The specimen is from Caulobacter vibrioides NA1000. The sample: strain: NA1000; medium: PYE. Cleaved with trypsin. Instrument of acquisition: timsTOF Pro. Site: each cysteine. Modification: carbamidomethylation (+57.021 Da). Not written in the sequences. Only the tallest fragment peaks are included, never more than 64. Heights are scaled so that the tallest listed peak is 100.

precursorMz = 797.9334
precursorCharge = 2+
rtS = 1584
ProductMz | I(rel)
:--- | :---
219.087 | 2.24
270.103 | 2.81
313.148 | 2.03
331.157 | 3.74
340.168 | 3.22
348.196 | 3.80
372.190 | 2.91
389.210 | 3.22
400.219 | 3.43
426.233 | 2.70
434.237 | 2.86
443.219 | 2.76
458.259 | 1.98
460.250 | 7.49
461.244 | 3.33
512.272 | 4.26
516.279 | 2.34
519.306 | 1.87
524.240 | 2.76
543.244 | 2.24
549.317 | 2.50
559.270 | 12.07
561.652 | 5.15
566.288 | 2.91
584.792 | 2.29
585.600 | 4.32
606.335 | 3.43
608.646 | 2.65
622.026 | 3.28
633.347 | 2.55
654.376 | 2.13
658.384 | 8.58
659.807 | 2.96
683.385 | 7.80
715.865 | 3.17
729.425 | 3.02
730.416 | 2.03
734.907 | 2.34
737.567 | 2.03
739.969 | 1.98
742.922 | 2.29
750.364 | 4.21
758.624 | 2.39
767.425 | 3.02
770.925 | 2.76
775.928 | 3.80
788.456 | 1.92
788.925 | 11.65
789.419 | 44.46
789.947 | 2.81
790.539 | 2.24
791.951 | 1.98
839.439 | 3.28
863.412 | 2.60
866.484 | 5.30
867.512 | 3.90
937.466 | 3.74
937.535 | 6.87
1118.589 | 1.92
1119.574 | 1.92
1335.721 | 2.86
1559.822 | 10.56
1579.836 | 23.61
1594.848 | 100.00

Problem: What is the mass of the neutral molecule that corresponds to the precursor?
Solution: Using (m/z − 1.00728) × 2, the mass is 1593.852 Da.

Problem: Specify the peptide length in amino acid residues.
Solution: A total of 16 residues.

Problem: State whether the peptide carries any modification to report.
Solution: No.

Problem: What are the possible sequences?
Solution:
  QTTIDVAHAVVAQGGK 99%

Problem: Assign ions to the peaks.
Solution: 313.148 (b3-H2O) | 331.157 (b3) | 372.190 (y4-NH3) | 389.210 (y4) | 426.233 (b4-H2O) | 443.219 (y5-NH3) | 460.250 (y5) | 559.270 (b5) | 658.384 (y7) | 683.385 (y14^2) | 715.865 (b15-H2O^2) | 729.425 (y8) | 788.925 (precursor-H2O^2) | 789.419 (precursor-NH3^2) | 866.484 (y9) | 937.466 (b9) | 937.535 (y10) | 1118.589 (b11-NH3) | 1594.848 (precursor)

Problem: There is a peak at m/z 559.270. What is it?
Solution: The ion at m/z 559.270 is b5, corresponding to the first 5 residues (QTTID), charge 1+.

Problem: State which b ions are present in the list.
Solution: b3, b5 and b9.

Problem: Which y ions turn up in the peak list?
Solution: y4, y5, y7, y8, y9, y10 and y14.

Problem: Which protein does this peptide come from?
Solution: Glycosyltransferase (CCNA_01104, A0A0H3C8N1), residues 24 to 39.